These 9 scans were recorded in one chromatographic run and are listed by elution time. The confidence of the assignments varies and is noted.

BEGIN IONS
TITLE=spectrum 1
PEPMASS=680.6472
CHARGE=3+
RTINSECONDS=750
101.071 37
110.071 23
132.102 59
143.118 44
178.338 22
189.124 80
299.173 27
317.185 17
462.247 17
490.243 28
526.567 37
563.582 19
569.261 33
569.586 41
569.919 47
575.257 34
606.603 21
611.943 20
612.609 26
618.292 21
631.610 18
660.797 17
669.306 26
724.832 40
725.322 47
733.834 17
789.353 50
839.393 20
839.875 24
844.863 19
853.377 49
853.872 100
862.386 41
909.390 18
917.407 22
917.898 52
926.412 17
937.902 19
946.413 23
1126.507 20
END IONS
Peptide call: QQLHGQEQGHHGQEEQGL - strong
Taxon: Homo sapiens
Assignments: b15-NH3++ 853.872 | y2 189.124 | y1 132.102 | b16-NH3++ 917.898 | b14-NH3++ 789.353 | b15-H2O++ 853.377 | b15++ 862.386 | b13-NH3++ 724.832 | a1 101.071 | y5 575.257 | b4-NH3 490.243 | y3-H2O 299.173 | b12++ 669.306 | b17-NH3++ 946.413 | H immonium 110.071 | b16-H2O++ 917.407 | b10-NH3 1126.507 | b12-NH3++ 660.797 | y3 317.185 | b16++ 926.412

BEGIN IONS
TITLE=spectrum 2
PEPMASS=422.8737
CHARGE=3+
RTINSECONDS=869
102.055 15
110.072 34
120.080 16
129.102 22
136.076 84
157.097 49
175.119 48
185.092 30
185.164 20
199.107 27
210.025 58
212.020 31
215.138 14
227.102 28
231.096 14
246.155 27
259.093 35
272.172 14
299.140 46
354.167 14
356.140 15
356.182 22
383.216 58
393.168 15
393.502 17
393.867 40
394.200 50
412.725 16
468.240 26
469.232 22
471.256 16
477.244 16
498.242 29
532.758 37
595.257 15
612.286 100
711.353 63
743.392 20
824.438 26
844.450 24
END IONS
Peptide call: SPEELVNDHAR - very strong
Assignments: y5 612.286 | y6 711.353 | y3 383.216 | a2 157.097 | y1 175.119 | y9-H2O++ 532.758 | internal EE 259.093 | H immonium 110.072 | b2 185.092 | y4 498.242 | internal PE 227.102 | y2 246.155 | internal PE-CO 199.107 | y8-H2O++ 468.240 | y7 824.438 | internal PEEL 469.232 | y6++ 356.182 | y8++ 477.244 | y7++ 412.725 | y5-NH3 595.257 | E immonium 102.055 | internal EE-CO 231.096

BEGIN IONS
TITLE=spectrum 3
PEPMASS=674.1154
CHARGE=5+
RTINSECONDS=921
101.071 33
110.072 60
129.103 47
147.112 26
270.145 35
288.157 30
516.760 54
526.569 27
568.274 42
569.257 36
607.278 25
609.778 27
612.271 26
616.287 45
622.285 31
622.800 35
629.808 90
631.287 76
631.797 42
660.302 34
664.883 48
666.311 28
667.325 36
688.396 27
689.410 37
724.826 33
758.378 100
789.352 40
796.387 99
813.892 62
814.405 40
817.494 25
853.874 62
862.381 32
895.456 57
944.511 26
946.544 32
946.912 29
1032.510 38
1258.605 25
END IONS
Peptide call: QQLHGQEQGHHGQEEQGLSPEHVEVYERT - strong
Taxon: Homo sapiens
Assignments: y13++ 758.378 | y6 796.387 | y10++ 629.808 | b15-NH3++ 853.874 | y14-NH3++ 813.892 | H immonium 110.072 | y7 895.456 | y8++ 516.760 | y4 568.274 | b11-H2O++ 631.797 | b14-NH3++ 789.352 | y8 1032.510 | b12-H2O++ 660.302 | b13-NH3++ 724.826 | a1 101.071 | b15++ 862.381 | y10 1258.605

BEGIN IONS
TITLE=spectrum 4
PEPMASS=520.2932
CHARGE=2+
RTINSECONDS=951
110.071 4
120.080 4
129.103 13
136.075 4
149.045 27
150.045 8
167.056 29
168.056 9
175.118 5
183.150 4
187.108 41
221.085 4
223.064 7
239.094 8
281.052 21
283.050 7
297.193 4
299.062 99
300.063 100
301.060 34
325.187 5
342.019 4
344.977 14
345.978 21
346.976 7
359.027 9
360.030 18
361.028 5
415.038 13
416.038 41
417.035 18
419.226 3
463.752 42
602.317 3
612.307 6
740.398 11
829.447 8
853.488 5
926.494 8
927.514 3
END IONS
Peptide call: IPGGLSEAKPA - very strong
Taxon: Homo sapiens
Assignments: y10++ 463.752 | y2 187.108 | y10 926.494 | y9 829.447 | b9 853.488 | b4 325.187 | a2 183.150 | y3-H2O 297.193 | y6 602.317

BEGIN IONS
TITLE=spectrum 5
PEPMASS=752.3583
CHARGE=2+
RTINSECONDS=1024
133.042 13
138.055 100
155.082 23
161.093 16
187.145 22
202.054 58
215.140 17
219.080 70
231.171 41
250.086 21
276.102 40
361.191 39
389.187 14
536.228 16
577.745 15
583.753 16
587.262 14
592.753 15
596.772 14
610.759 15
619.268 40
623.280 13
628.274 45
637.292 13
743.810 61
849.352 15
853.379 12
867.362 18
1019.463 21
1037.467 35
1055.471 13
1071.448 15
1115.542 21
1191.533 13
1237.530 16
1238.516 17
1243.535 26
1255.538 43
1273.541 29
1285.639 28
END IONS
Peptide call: AM[+15.9949]GINNTHTDTTIV - moderate
Assignments: b2 219.080 | b12-H2O++ 628.274 | b12-H2O 1255.538 | y2 231.171 | b3 276.102 | a4 361.191 | b12 1273.541 | y12 1285.639 | b2-CH4SO 155.082 | y10 1115.542 | b10++ 536.228 | b11-H2O++ 577.745 | b10 1071.448 | b4 389.187

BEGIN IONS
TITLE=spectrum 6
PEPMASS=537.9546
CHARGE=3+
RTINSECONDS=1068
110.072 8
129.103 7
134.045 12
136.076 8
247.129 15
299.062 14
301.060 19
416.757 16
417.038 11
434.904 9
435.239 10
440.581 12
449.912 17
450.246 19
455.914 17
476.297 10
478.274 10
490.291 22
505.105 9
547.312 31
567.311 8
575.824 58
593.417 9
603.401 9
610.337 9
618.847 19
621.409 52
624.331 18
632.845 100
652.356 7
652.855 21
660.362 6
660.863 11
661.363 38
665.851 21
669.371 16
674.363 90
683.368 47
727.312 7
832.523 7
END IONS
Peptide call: KRPIHLSFDVDGLD - moderate
Assignments: b12-H2O++ 674.363 | b12++ 683.368 | b8++ 490.291 | b7++ 416.757 | y2 247.129 | y1 134.045 | H immonium 110.072 | b7 832.523

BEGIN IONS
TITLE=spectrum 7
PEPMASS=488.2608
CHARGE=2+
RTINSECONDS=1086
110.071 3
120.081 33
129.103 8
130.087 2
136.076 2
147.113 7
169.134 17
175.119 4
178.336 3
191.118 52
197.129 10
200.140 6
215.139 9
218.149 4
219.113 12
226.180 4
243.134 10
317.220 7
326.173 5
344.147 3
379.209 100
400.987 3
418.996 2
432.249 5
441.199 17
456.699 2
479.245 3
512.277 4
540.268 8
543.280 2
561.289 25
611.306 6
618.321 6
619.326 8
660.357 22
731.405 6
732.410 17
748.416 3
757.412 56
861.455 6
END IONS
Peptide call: AFPVEDVAK - very strong
Taxon: Homo sapiens
Assignments: y7++ 379.209 | y7 757.412 | a2 191.118 | F immonium 120.081 | y5 561.289 | y6 660.357 | internal PV-CO 169.134 | internal PVED 441.199 | b2 219.113 | internal PV 197.129 | internal PVEDV 540.268 | y1-H2O 129.103 | y3 317.220 | y1 147.113 | y2-H2O 200.140 | internal PVEDVA 611.306 | internal PVE 326.173 | y4 432.249 | y2 218.149 | internal VED 344.147 | y1-NH3 130.087 | y5-H2O 543.280

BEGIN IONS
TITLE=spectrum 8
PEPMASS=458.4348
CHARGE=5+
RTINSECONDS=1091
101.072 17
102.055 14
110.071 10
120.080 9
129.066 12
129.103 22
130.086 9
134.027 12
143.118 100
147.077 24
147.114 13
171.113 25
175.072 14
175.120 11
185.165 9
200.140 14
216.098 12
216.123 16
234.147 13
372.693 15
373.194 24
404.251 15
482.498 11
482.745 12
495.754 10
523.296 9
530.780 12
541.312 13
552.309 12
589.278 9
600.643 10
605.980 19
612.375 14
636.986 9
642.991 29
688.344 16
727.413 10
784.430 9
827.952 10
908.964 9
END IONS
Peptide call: GLSSQ[+0.9840]C[+57.0215]SNTEKRLWVHGLSK - moderate / GLSSQC[+57.0215]SN[+0.9840]TEKRLWVHGLSK - very weak
Taxon: Homo sapiens
Assignments (first sequence): a2 143.118 | b2 171.113 | internal SS-CO 147.077 | y1-H2O 129.103 | y4 404.251 | y10++ 612.375 | internal SS 175.072 | E immonium 102.055 | y2 234.147 | y5 541.312 | y1 147.114 | internal NT 216.098 | y14+++ 552.309 | H immonium 110.071 | y12++ 727.413 | y14++ 827.952 | y13+++ 523.296 | y1-NH3 130.086 | y13++ 784.430

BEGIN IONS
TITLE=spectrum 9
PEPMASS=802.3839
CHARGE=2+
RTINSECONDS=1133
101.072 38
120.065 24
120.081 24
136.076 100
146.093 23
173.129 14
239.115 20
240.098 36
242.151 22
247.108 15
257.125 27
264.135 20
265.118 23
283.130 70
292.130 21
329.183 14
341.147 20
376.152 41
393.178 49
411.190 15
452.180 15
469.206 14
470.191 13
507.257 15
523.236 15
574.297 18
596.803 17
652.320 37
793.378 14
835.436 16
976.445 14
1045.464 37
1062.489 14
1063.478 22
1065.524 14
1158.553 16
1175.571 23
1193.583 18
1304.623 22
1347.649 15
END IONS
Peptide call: QQTESKGSFSIQYT - strong
Taxon: Homo sapiens
Assignments: Y immonium 136.076 | y2 283.130 | y3-H2O 393.178 | a1 101.072 | b12-H2O++ 652.320 | b2-NH3 240.098 | b2 257.125 | y1 120.065 | F immonium 120.081 | b11-H2O 1175.571 | y2-H2O 265.118 | b12-NH3 1304.623 | b10-NH3 1063.478 | internal IQ 242.151 | internal QY 292.130 | b3-NH3 341.147 | internal QY-CO 264.135 | b2-H2O 239.115 | b11 1193.583 | y12 1347.649 | y3 411.190 | y9-NH3++ 507.257 | b4-H2O 469.206 | parent-H2O++ 793.378 | b9-NH3 976.445 | internal SIQ 329.183 | b10-H2O 1062.489 | b4-NH3 470.191

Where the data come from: The sample material stems from Homo sapiens. Sample details: material: sperm; extract: acid-extracted protamines, gel bands of protamine 1 and 2. The proteins underwent trypsin digestion. For these measurements the instrument was Orbitrap Fusion Lumos.